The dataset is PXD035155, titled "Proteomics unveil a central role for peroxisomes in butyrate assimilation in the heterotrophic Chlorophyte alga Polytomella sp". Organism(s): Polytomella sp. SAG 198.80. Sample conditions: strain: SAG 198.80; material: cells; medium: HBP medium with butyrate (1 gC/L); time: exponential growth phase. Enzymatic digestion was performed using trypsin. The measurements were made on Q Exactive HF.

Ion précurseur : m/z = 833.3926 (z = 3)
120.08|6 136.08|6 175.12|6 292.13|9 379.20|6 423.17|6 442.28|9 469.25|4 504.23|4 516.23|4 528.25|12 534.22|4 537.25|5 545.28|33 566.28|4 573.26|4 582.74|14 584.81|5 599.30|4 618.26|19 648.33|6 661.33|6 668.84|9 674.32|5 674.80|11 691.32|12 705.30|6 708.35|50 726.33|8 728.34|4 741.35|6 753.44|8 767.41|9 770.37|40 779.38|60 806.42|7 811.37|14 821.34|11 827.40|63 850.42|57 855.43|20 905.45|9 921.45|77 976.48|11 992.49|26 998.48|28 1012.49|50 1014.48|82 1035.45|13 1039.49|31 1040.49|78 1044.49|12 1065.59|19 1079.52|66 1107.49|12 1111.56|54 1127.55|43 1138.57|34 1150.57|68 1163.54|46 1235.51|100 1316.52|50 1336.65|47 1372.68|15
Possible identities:
#1 APHSPDSEVDEAIASAAAAYPAW[Oxidation]R (70%)
#2 APHSPDSEVDEAIASAAAAYP[Oxidation]AWR (5%)
The peaks do not settle the modification site.
Precursor neutral mass: 2497.156 Da
Annotated peaks (top candidate):
| m/z | ion |
|---|---|
| 136.08 | immonium Y |
| 175.12 | y1 |
| 528.25 | y4-17 |
| 545.28 | y4 |
| 582.74 | b11(2+) |
| 618.26 | b12(2+) |
| 674.80 | b13(2+) |
| 691.32 | y5-17 |
| 708.35 | y5 |
| 779.38 | y6 |
| 821.34 | b8 |
| 827.40 | p-18(3+) |
| 850.42 | y7 |
| 921.45 | y8 |
| 992.49 | y9 |
| 1035.45 | b10 |
| 1044.49 | y20-18(2+) |
| 1079.52 | y10 |
| 1150.57 | y11 |
| 1235.51 | b12 |